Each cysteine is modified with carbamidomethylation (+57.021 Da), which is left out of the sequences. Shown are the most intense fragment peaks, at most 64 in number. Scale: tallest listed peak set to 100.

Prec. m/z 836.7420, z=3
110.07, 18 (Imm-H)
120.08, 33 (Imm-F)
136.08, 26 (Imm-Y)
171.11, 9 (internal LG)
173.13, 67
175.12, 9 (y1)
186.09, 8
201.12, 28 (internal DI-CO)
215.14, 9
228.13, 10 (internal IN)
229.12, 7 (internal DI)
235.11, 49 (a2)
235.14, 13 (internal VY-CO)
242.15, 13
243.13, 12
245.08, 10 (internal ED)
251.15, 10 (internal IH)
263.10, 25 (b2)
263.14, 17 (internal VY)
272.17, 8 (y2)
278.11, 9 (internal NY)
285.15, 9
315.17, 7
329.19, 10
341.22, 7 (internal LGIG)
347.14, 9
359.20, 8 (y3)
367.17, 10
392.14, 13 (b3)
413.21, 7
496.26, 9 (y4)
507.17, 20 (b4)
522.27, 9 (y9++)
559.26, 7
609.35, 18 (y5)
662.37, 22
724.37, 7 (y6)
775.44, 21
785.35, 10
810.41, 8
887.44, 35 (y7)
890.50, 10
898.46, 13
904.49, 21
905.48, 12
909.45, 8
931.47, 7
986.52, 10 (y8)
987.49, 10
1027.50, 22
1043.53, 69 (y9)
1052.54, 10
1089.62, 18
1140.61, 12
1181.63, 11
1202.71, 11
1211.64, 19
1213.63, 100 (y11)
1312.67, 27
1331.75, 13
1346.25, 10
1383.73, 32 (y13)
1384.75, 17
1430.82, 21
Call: DFEDINYDLGIGLGVYDIHSPR (confident)
Mods: none; Mass error: +2.9 ppm; Intensity explained: 55%; Backbone bonds with an ion: 14 of 21; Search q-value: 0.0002; Source protein: 5-methyltetrahydropteroyltriglutamate--homocysteine methyltransferase (metE, P65342); Location: 665-686; Order taken from the database: D1-F2, I5-L9, G10-I11, G12-L13

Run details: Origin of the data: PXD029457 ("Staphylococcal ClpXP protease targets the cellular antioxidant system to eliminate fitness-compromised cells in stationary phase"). Sampled organism(s): Staphylococcus aureus. The digest was prepared with trypsin. Run on Orbitrap Fusion Lumos.